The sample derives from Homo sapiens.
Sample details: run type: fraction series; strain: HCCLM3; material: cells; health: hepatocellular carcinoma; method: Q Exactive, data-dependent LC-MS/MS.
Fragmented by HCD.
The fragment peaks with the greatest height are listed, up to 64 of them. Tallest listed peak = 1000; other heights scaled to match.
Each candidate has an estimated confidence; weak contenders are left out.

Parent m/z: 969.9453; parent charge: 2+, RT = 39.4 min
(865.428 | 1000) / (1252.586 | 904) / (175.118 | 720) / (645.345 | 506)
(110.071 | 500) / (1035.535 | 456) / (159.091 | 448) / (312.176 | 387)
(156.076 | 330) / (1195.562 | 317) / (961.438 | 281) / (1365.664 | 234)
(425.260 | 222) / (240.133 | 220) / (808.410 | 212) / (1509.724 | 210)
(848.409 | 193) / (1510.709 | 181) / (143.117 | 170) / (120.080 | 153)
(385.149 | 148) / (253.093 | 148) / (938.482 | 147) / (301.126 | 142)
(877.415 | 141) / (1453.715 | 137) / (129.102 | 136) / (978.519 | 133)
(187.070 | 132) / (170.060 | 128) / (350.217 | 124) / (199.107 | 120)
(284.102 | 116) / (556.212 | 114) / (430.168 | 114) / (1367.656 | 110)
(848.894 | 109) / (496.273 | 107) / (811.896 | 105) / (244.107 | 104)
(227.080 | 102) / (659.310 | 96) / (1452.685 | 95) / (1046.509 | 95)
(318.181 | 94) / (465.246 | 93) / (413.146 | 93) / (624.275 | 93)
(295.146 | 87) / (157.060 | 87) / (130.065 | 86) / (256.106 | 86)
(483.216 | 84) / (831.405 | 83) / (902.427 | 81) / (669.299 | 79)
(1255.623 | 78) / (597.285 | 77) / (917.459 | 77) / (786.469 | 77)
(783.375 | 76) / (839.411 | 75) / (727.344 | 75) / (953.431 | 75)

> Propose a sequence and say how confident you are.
{"WGGEGSLGC[Carbamidomethyl]GIGYGYLHR": "99%"}

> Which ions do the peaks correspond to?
[(865.428, "y7"), (1252.586, "y11"), (175.118, "y1"), (645.345, "y5"), (110.071, "H immonium"), (1035.535, "y9"), (159.091, "W immonium"), (312.176, "y2"), (1195.562, "y10"), (961.438, "p-NH3(2+)"), (1365.664, "y12"), (425.260, "y3"), (808.410, "y6"), (1509.724, "y14"), (301.126, "b3"), (978.519, "y8"), (187.070, "internal GE"), (556.212, "b6-H2O"), (430.168, "b4"), (244.107, "b2"), (1452.685, "y13"), (295.146, "y2-NH3"), (669.299, "b7-H2O")]

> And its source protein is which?
Golgi reassembly-stacking protein 1 (GORASP1, Q9BQQ3), residues 184 to 201; number of other genes with the same peptide: 1.

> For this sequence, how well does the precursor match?
The computed m/z is 969.9494; the error is therefore -4.2 ppm.

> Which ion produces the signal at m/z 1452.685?
Assignment for m/z 1452.685: y13, i.e. the last 13 residues (SLGCGIGYGYLHR), charge 1+.